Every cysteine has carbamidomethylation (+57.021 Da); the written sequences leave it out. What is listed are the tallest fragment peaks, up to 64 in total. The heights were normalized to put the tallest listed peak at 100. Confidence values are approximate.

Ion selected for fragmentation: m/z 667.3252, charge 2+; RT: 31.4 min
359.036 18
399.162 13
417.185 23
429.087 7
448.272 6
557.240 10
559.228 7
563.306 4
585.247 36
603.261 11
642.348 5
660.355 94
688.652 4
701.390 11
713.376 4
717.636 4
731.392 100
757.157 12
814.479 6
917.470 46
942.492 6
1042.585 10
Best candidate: (pyro)-QFGTWAPDITSK
Estimated confidence: 90%
Modified residues: cyclisation to pyroglutamate on the N-terminus; Chemical formula: C62H88N14O19; Error: +0.6 ppm; Share of listed intensity explained: 78%; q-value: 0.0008; Neutral mass: 1332.636 Da
Annotated peaks: 399.162 is b(4)-H2O, 417.185 is b(4), 448.272 is y(4), 563.306 is y(5), 585.247 is b(5)-H2O, 603.261 is b(5), 642.348 is y(6)-H2O, 660.355 is y(6), 713.376 is y(7)-H2O, 731.392 is y(7), 917.470 is y(8)

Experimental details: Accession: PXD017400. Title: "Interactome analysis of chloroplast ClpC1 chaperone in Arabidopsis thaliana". The biological material was derived from Arabidopsis thaliana. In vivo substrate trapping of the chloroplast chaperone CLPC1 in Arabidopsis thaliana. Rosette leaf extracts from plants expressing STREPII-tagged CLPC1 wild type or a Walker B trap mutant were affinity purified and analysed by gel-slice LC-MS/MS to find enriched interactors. Experimental condition: material: rosette leaf, StrepTactin affinity eluate. The enzyme used for digestion was trypsin. Measured on Q Exactive.